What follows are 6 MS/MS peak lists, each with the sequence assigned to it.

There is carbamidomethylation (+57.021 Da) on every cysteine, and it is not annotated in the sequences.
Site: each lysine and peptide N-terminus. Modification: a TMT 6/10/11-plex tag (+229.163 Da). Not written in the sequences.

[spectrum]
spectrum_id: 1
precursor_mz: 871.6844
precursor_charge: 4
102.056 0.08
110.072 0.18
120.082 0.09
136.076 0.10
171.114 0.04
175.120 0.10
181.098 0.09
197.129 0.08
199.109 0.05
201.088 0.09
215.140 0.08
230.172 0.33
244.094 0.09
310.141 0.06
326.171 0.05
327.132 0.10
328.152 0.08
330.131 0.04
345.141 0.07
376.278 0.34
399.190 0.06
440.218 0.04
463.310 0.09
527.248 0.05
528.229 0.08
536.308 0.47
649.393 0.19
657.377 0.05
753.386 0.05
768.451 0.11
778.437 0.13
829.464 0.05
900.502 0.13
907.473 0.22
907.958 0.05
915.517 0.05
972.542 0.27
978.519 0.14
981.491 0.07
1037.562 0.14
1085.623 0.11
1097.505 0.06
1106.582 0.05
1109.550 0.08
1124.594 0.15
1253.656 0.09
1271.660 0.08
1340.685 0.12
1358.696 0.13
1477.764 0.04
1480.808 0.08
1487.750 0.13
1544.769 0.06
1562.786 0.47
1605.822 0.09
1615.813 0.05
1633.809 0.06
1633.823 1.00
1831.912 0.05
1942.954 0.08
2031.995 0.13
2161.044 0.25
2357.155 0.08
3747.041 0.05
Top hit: AVQETAAHSFSFGAPTEAEITMAEEICK
Certainty: 99%
Fragment assignments: 376.28 (y1), 536.31 (y2), 649.39 (y3), 778.44 (y4), 907.47 (y5), 978.52 (y6), 1109.55 (y7), 657.38 (b4), 829.46 (b6), 900.50 (b7), 1037.56 (b8), 1124.59 (b9), 1271.66 (b10), 1358.70 (b11), 753.39 (b12(2+)), 1562.79 (b13), 1633.82 (b14), 1831.91 (b16), 2032.00 (b18), 2161.04 (b19), 1106.58 (b9-H2O), 1253.66 (b10-H2O), 1340.69 (b11-H2O), 1487.75 (b12-H2O), 1544.77 (b13-H2O), 1615.81 (b14-H2O), 907.96 (b16-NH3(2+)), 1942.95 (b17-H2O), 2357.16 (b21-H2O), 1605.82 (a14), 171.11 (int. PT-CO), 181.10 (int. PT-H2O), 197.13 (int. IT-H2O), 199.11 (int. PT), 201.09 (int. EA), 215.14 (int. IT), 310.14 (int. PTE-H2O), 328.15 (int. PTE), 330.13 (int. EAE), 399.19 (int. APTE), 528.23 (int. PTEAE), 102.06 (imm(E)), 110.07 (imm(H)), 120.08 (imm(F)), 230.17 (intact tag)

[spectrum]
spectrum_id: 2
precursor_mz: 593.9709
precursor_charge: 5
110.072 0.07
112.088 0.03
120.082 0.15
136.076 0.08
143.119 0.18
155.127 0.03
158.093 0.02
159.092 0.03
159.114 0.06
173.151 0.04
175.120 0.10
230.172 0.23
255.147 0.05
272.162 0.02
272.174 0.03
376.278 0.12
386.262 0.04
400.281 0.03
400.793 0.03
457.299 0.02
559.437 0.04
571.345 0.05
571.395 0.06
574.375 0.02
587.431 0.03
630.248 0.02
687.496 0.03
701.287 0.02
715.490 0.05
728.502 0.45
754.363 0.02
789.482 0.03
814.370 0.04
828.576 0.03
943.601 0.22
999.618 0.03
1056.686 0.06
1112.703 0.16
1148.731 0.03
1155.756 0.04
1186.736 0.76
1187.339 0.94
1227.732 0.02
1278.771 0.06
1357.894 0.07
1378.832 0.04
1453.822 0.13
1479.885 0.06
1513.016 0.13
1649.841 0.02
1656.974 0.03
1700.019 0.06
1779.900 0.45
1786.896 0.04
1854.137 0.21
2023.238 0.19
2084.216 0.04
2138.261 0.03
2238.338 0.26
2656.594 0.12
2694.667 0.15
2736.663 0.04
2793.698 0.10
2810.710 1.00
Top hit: KQLDIVKPEDLGVDVKPR
Certainty: 99%
Fragment assignments: 175.12 (y1), 272.17 (y2), 728.50 (y4), 999.62 (y7), 1112.70 (y8), 1227.73 (y9), 1453.82 (y11), 2023.24 (y14), 2138.26 (y15), 587.43 (b1), 715.49 (b2), 828.58 (b3), 943.60 (b4), 1056.69 (b5), 1155.76 (b6), 1513.02 (b7), 1854.14 (b10), 2238.34 (b14), 2694.67 (b16), 158.09 (y1-NH3), 255.15 (y2-NH3), 559.44 (a1), 687.50 (a2), 112.09 (imm(R-NH3)), 230.17 (intact tag)

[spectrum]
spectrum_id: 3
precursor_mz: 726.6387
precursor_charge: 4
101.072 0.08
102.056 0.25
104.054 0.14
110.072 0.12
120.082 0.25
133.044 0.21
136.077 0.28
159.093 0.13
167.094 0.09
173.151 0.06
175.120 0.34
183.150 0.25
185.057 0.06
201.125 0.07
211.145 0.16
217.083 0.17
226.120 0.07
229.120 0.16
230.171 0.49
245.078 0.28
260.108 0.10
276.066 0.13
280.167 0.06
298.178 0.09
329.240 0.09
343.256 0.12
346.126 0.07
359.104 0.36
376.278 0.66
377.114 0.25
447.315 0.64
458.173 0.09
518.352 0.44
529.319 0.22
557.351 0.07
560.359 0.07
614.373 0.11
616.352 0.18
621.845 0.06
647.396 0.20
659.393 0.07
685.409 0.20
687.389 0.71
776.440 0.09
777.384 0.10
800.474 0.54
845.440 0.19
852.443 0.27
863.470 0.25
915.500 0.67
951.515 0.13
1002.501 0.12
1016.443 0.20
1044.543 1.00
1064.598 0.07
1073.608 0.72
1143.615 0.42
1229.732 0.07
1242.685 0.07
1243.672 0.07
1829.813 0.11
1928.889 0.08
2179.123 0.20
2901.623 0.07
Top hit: IADSALDEVVVCDTIPLSEEAAK
Certainty: 99%
Fragment assignments: 376.28 (y1), 447.32 (y2), 518.35 (y3), 647.40 (y4), 776.44 (y5), 863.47 (y6), 1073.61 (y8), 343.26 (b1), 529.32 (b3), 616.35 (b4), 687.39 (b5), 800.47 (b6), 915.50 (b7), 1044.54 (b8), 1143.62 (b9), 1242.69 (b10), 659.39 (a5), 183.15 (int. IP-CO), 201.13 (int. LS), 211.15 (int. IP), 217.08 (int. DT), 229.12 (int. LD), 245.08 (int. DE), 260.11 (int. VC), 276.07 (int. CD), 280.17 (int. PLS-H2O), 298.18 (int. PLS), 346.13 (int. SEE), 359.10 (int. CDT-H2O), 377.11 (int. CDT), 102.06 (imm(E)), 133.04 (imm(C(cam))), 230.17 (intact tag)

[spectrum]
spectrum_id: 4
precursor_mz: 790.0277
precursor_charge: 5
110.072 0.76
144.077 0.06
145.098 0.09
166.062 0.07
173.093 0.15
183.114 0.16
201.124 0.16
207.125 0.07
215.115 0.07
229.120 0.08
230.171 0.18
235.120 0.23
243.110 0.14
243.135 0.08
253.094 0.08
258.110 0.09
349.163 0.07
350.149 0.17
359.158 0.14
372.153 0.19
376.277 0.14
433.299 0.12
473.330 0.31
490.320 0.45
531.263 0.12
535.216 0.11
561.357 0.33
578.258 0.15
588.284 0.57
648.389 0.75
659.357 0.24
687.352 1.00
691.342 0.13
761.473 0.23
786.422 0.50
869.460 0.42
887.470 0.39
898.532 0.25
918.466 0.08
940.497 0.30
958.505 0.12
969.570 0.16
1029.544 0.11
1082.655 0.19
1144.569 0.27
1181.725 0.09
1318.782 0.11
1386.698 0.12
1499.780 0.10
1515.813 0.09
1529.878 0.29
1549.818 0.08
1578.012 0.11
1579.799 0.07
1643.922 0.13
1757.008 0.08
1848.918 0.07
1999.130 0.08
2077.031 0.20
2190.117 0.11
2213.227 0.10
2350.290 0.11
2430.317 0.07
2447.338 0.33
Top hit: DGEGVVTAADIELPHDVEIINPNHVIAHLSAGGK
Certainty: 99%
Fragment assignments: 376.28 (y1), 433.30 (y2), 490.32 (y3), 561.36 (y4), 648.39 (y5), 761.47 (y6), 898.53 (y7), 969.57 (y8), 1082.66 (y9), 1181.73 (y10), 1318.78 (y11), 1529.88 (y13), 1643.92 (y14), 1757.01 (y15), 1999.13 (y17), 2213.23 (y19), 2350.29 (y20), 2447.34 (y21), 531.26 (b3), 588.28 (b4), 687.35 (b5), 786.42 (b6), 887.47 (b7), 958.51 (b8), 1029.54 (b9), 1144.57 (b10), 1386.70 (b12), 1499.78 (b13), 1848.92 (b16), 2077.03 (b18), 2190.12 (b19), 2430.32 (y21-NH3), 869.46 (b7-H2O), 940.50 (b8-H2O), 659.36 (a5), 145.10 (int. TA-CO), 173.09 (int. TA), 183.11 (int. VT-H2O), 201.12 (int. VT), 207.13 (int. PH-CO), 229.12 (int. DI), 235.12 (int. PH), 243.14 (int. IE), 253.09 (int. HD), 258.11 (int. AAD), 349.16 (int. PNH), 350.15 (int. PHD), 359.16 (int. TAAD), 578.26 (int. PHDVE), 691.34 (int. PHDVEI), 110.07 (imm(H)), 230.17 (intact tag)

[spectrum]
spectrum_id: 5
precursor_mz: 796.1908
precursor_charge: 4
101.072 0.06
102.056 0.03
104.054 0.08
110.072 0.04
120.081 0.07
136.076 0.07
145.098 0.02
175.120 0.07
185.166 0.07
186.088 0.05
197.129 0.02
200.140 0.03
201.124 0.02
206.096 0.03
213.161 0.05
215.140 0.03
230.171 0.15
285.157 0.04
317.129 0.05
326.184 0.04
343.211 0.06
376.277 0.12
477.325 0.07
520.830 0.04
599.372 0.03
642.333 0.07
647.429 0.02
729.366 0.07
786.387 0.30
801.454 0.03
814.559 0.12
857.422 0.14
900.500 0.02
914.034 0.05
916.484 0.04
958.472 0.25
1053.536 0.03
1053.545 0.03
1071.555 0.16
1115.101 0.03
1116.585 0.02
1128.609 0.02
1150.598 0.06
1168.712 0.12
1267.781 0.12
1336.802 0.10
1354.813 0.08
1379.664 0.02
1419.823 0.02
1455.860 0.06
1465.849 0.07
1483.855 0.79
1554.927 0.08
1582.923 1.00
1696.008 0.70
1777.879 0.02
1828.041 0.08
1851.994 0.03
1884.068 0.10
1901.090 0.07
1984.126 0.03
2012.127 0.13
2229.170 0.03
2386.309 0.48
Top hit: AGVKPEQVSEVIMGQVLTAGSGQNPAR
Certainty: 99%
Fragment assignments: 175.12 (y1), 343.21 (y3), 642.33 (y6), 729.37 (y7), 786.39 (y8), 857.42 (y9), 958.47 (y10), 1071.56 (y11), 814.56 (b4), 520.83 (b6(2+)), 1168.71 (b7), 1267.78 (b8), 1354.81 (b9), 1483.86 (b10), 1582.92 (b11), 1696.01 (b12), 914.03 (b13(2+)), 1884.07 (b14), 2012.13 (b15), 326.18 (y3-NH3), 1053.55 (y11-H2O), 1336.80 (b9-H2O), 1465.85 (b10-H2O), 1455.86 (a10), 1554.93 (a11), 1984.13 (a15), 185.17 (int. VI-CO), 186.09 (int. GQ), 197.13 (int. LT-H2O), 213.16 (int. VI), 215.14 (int. LT), 285.16 (int. GQV), 317.13 (int. MGQ), 101.07 (imm(Q)), 102.06 (imm(E)), 104.05 (imm(M)), 230.17 (intact tag)

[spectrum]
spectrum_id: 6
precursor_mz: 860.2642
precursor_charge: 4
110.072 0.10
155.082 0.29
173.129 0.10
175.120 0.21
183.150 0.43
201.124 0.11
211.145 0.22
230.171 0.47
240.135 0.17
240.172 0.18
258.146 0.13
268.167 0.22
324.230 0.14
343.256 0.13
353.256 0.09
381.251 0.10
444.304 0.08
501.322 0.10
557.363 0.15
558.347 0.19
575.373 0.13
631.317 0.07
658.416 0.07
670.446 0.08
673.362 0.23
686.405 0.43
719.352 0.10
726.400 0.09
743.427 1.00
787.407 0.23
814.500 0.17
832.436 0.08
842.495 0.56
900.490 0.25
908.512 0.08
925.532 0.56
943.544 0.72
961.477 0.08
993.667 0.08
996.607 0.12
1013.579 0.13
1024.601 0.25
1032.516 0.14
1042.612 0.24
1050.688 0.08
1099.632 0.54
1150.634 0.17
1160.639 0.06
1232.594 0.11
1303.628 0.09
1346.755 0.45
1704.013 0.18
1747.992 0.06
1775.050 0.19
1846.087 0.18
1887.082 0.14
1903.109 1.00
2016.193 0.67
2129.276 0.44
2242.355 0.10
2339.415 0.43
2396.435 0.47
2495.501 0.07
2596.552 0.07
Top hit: ITGGQGVTVGPILLGAAKPVHILNPQATTR
Certainty: 99%
Fragment assignments: 175.12 (y1), 673.36 (y6), 787.41 (y7), 900.49 (y8), 1013.58 (y9), 1150.63 (y10), 1346.76 (y12), 1704.01 (y13), 1775.05 (y14), 1846.09 (y15), 1903.11 (y16), 2016.19 (y17), 2129.28 (y18), 2242.36 (y19), 2339.42 (y20), 2396.44 (y21), 2495.50 (y22), 2596.55 (y23), 343.26 (b1), 444.30 (b2), 501.32 (b3), 558.35 (b4), 686.41 (b5), 743.43 (b6), 842.50 (b7), 943.54 (b8), 1042.61 (b9), 1099.63 (b10), 726.40 (b6-NH3), 925.53 (b8-H2O), 1024.60 (b9-H2O), 814.50 (a7), 155.08 (int. GP), 173.13 (int. VT-CO), 183.15 (int. PI-CO), 201.12 (int. VT), 211.15 (int. PI), 240.14 (int. GVT-H2O), 258.15 (int. GVT), 268.17 (int. GPI), 324.23 (int. PIL), 381.25 (int. GPIL), 557.36 (int. GAAK), 110.07 (imm(H)), 230.17 (intact tag)

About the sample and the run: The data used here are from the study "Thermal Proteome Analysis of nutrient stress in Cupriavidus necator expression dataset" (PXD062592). Derived from Cupriavidus necator H16. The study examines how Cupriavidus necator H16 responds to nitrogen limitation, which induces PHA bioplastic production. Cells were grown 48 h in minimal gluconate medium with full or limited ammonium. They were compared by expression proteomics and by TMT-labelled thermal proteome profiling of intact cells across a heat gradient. Peptides were generated by digestion with trypsin. The instrument used was Q Exactive. Multiply charged fragments may be listed at their singly charged m/z, since the data were charge-deconvoluted.